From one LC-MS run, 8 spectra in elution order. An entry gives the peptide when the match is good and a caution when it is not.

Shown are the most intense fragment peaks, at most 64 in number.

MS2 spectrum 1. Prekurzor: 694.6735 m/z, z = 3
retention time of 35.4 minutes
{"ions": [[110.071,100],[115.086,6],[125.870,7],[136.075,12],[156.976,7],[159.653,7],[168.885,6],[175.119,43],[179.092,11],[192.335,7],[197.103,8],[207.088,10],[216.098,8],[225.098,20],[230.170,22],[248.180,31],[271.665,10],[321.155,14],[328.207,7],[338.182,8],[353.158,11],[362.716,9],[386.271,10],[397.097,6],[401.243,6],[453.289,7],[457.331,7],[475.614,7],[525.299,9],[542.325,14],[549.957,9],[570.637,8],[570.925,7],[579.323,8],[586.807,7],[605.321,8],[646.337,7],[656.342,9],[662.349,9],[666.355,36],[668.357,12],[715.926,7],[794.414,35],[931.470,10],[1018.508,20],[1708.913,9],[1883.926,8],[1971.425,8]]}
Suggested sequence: [TMT6plex]-RSS[Phospho]LSSHSHQSQIYR
How sure: 60%
Other contenders: [TMT6plex]-RS[Phospho]SLSSHSHQSQIYR (prob. 40%)
Positional isomers that this scan does not fully resolve.
Peak identities for the leading candidate:
110.071,Imm-H
136.075,Imm-Y
175.119,y1
197.103,int SH-28
207.088,int SH-18
216.098,int QS
225.098,int SH
230.170,whole tag
271.665,b3-98^2
321.155,y2-17
328.207,b4-98^2
338.182,y2
353.158,int SHQ
386.271,b1
542.325,b3-98
579.323,y4
666.355,y5
794.414,y6
931.470,y7
1018.508,y8

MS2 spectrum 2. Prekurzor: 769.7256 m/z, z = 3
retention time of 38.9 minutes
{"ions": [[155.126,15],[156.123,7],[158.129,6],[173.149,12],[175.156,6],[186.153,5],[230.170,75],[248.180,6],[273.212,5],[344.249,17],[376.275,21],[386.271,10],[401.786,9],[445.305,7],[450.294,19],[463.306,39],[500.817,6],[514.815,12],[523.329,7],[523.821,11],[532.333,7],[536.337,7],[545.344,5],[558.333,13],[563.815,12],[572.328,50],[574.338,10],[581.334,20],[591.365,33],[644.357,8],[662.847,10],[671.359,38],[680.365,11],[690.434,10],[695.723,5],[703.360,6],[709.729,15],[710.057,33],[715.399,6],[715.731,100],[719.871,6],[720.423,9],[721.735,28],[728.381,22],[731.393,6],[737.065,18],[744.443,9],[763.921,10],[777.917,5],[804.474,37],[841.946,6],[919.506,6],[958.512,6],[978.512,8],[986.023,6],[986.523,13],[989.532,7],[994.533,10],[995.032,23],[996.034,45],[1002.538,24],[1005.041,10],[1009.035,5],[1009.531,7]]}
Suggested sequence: [TMT6plex]-RSK[TMT6plex]S[Phospho]EDM[Oxidation]DNVQSK[TMT6plex]
How sure: 70%
Other contenders: [TMT6plex]-RS[Phospho]K[TMT6plex]SEDM[Oxidation]DNVQSK[TMT6plex] (prob. 25%)
Positional isomers that this scan does not fully resolve.
Peak identities for the leading candidate:
230.170,whole tag
376.275,y1
386.271,b1
445.305,a2
450.294,b4-98^2
463.306,y2
514.815,b5-98^2
572.328,b6-98^2
574.338,y3-17
591.365,y3
690.434,y4
703.360,b8-98^2
737.065,precursor-98^3
804.474,y5
919.506,y6
1002.538,y7-64

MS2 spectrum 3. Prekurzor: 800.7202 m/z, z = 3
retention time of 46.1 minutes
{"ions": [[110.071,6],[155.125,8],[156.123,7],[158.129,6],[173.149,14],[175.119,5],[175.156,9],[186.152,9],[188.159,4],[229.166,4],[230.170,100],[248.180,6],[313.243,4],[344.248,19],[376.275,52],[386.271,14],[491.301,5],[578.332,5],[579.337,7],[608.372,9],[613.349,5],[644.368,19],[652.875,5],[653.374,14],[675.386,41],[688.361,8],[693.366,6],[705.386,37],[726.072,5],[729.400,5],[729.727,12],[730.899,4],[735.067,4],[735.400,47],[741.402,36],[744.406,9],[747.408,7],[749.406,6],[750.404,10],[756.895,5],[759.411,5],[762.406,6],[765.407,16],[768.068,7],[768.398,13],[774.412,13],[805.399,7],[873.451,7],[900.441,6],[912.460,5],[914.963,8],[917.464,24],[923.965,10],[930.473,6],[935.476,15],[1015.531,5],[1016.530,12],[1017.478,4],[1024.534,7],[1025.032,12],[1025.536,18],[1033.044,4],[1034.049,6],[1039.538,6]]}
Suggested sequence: [TMT6plex]-RSYS[Phospho]PDGK[TMT6plex]ES[Phospho]PSDK[TMT6plex]
How sure: 90%
Other contenders: [TMT6plex]-RS[Phospho]YSPDGK[TMT6plex]ES[Phospho]PSDK[TMT6plex] (prob. 10%)
Positional isomers that this scan does not fully resolve.
Peak identities for the leading candidate:
230.170,whole tag
376.275,y1
386.271,b1
491.301,y2
578.332,y3
608.372,a3
644.368,y8-98^2
675.386,y4
705.386,b4-98
730.899,b9-98^2
744.406,y5-98
750.404,y10-98^2
873.451,y6-98
917.464,b6-98

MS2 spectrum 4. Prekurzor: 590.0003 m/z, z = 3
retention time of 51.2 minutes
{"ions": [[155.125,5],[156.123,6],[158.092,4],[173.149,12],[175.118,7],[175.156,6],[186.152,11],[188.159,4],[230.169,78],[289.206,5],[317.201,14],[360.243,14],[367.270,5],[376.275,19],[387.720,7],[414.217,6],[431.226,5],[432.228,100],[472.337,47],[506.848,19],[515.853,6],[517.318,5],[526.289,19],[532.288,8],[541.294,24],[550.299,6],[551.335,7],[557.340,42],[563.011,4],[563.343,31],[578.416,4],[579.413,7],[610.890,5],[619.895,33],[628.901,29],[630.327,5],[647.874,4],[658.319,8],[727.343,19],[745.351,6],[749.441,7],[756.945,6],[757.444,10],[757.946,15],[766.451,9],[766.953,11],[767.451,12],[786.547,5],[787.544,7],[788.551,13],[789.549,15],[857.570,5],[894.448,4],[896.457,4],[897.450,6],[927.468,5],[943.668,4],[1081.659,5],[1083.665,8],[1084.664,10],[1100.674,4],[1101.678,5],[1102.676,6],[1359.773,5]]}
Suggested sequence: [TMT6plex]-SDPES[Phospho]PIK[TMT6plex]K[TMT6plex]
How sure: 99%
Other contenders: -
Peak identities:
230.169,whole tag
289.206,a1
317.201,b1
367.270,y2^2
376.275,y1
414.217,b2-18
432.228,b2
472.337,y4^2
506.848,y5-98^2
557.340,precursor-98^3
619.895,y7-98^2
630.327,a4
647.874,b8-98^2
658.319,b4
727.343,b5-98
943.668,y4

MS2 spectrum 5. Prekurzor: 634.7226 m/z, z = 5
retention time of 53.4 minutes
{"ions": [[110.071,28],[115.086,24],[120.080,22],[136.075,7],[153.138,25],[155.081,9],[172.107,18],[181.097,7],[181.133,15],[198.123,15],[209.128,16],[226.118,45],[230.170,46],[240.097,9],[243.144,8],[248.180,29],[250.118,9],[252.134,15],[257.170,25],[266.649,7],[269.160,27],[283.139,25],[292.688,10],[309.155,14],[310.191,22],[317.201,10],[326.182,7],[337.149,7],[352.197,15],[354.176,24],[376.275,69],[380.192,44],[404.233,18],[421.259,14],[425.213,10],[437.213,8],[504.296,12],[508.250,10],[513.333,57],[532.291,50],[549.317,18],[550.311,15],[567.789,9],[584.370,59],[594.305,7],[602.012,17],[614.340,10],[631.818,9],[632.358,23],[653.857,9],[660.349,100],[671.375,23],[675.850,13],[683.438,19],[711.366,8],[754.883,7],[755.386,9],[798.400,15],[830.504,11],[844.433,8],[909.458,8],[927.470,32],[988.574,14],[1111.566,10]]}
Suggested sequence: [TMT6plex]-SSQQPST[Phospho]PQQAPPGQPQQGTFVAHK[TMT6plex]
How sure: 98%
Other contenders: -
Peak identities:
110.071,Imm-H
120.080,Imm-F
155.081,int PG
198.123,int QP-28
226.118,int QP
230.170,whole tag
252.134,int PPG
257.170,y2^2
283.139,int PGQ
292.688,y3^2
317.201,b1
354.176,int QQP
376.275,y1
380.192,int PPGQ
404.233,b2
425.213,int PQQA
504.296,a3
508.250,int PGQPQ
513.333,y2
532.291,b3
550.311,y8-17^2
584.370,y3
614.340,y9-17^2
632.358,a4
660.349,b4
671.375,y10^2
683.438,y4
830.504,y5
844.433,b6
927.470,b7-98
988.574,y7

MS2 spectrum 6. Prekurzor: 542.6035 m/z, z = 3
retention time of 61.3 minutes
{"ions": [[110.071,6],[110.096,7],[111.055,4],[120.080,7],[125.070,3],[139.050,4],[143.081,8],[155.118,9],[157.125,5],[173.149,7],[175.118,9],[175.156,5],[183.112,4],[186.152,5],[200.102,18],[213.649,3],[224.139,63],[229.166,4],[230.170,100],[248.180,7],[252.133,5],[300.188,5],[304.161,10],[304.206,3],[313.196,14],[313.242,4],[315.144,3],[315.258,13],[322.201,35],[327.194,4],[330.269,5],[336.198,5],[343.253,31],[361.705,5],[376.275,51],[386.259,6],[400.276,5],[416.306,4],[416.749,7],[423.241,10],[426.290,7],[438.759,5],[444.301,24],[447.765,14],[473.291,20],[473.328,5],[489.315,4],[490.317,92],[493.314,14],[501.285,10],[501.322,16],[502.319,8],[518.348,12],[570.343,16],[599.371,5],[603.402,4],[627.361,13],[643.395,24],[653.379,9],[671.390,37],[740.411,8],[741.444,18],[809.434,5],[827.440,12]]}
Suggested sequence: [TMT6plex]-LTGS[Phospho]TSS[Phospho]LNK[TMT6plex]
How sure: 45%
Other contenders: [TMT6plex]-LTGS[Phospho]TS[Phospho]SLNK[TMT6plex] (prob. 30%); [TMT6plex]-LTGST[Phospho]SS[Phospho]LNK[TMT6plex] (prob. 10%); [TMT6plex]-LTGST[Phospho]S[Phospho]SLNK[TMT6plex] (prob. 10%)
Positional isomers that this scan does not fully resolve.
Peak identities for the leading candidate:
230.170,whole tag
315.258,a1
343.253,b1
376.275,y1
416.306,a2
426.290,b2-18
444.301,b2
473.291,y2-17
473.328,a3
490.317,y2
501.322,b3
570.343,b4-98
603.402,y3
671.390,b5-98

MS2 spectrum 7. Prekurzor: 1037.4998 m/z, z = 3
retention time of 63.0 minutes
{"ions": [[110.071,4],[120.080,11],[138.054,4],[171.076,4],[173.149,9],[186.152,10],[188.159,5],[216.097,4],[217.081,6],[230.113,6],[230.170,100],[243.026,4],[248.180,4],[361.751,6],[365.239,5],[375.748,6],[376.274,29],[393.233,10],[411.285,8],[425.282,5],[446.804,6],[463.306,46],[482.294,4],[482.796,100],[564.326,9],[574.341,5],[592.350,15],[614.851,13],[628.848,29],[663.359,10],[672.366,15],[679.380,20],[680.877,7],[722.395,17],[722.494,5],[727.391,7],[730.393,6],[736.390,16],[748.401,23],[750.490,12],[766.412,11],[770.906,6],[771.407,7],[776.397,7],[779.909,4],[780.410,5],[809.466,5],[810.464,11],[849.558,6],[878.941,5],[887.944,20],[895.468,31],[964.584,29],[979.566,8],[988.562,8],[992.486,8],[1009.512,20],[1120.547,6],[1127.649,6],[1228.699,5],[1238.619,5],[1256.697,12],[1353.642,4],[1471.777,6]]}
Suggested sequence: [TMT6plex]-YK[TMT6plex]VDYESQSTDTQNFS[Phospho]SESK[TMT6plex]
How sure: 95%
Other contenders: -
Peak identities:
120.080,Imm-F
216.097,int SQ
217.081,int ES
230.113,int TQ
230.170,whole tag
365.239,a1
375.748,b2^2
376.274,y1
393.233,b1
425.282,b3^2
463.306,y2
482.796,b4^2
564.326,b5^2
574.341,y3-18
592.350,y3
628.848,b6^2
663.359,b7-18^2
672.366,b7^2
679.380,y4
722.494,a2
727.391,b8-18^2
736.390,b8^2
748.401,y5-98
750.490,b2
770.906,b9-18^2
771.407,b9-18^2 isotope
779.909,b9^2
780.410,b9^2 isotope
849.558,b3
878.941,b11-18^2
887.944,b11^2
895.468,y6-98
964.584,b4
1009.512,y7-98
1127.649,b5
1228.699,a6
1238.619,y9-98
1256.697,b6
1353.642,y10-98
1471.777,b8

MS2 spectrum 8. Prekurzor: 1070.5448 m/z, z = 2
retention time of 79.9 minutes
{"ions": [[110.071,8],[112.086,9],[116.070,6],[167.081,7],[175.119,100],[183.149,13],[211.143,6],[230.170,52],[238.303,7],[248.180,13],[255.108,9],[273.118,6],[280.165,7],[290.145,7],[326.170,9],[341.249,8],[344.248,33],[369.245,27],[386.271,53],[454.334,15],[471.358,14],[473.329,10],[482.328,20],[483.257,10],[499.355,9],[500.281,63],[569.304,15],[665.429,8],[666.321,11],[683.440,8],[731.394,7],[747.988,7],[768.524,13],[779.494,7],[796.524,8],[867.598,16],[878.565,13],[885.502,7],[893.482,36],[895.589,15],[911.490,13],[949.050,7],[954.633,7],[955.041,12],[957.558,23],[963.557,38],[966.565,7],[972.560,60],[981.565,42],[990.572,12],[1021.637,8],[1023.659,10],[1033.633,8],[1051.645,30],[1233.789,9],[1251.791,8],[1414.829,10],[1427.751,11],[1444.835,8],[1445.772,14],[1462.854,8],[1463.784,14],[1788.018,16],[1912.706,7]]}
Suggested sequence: [TMT6plex]-RIPSIVSS[Phospho]PLNS[Phospho]PLDR
How sure: 95%
Other contenders: -
Peak identities:
112.086,Imm-R-17
175.119,y1
230.170,whole tag
273.118,y2-17
290.145,y2
326.170,int PLD
386.271,b1
471.358,a2
482.328,b2-17
483.257,y4-17
499.355,b2
500.281,y4
569.304,y5-98
665.429,b4-18
683.440,b4
768.524,a5
779.494,b5-17
796.524,b5
867.598,a6
878.565,b6-17
893.482,y8-98
895.589,b6
1051.645,b8-98

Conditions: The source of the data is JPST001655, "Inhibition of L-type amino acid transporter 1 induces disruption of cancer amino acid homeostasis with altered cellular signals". Origin (species): Homo sapiens. Recorded for this sample: material: biliary tract cancer cells; strain: KKU-100; time: 15 min; extract: Fe(III)-IMAC phosphopeptide enrichment. The proteins had been digested by trypsin. The mass spectrometer used for acquisition was Q Exactive.